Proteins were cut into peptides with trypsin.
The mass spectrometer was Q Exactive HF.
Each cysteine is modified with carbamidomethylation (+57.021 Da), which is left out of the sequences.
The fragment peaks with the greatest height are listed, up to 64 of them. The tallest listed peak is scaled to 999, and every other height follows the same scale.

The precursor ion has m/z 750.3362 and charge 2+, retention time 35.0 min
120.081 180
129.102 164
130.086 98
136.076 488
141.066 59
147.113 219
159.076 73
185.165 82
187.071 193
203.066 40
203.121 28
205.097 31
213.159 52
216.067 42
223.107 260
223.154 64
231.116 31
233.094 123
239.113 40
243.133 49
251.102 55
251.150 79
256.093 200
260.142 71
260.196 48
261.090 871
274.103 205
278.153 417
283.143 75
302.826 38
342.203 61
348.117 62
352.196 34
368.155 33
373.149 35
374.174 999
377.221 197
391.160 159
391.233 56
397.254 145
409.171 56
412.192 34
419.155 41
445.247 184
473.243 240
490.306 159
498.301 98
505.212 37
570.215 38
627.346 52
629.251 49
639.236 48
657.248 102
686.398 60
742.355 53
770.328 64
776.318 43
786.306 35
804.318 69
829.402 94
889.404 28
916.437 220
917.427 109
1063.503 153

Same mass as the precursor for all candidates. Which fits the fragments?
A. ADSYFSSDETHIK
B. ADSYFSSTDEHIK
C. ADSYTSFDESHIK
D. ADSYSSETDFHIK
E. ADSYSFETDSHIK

A fits best. Matches among the b and y ions: 10 for A, 8 for B, 6 for C, 6 for D and 7 for E.

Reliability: high
Assigned peaks: immonium Y 136.08 | y8 916.44 | y1 147.11 | b3 274.10 | b3-H2O 256.09 | b2 187.07 | immonium F 120.08 | y1-H2O 129.10 | y9 1063.50 | y3 397.25 | y4 498.30 | y1-NH3 130.09 | y7 829.40 | a2 159.08 | y5 627.35 | y2 260.20 | b4-H2O 419.16 | internal THI 352.20 | internal ETH 368.16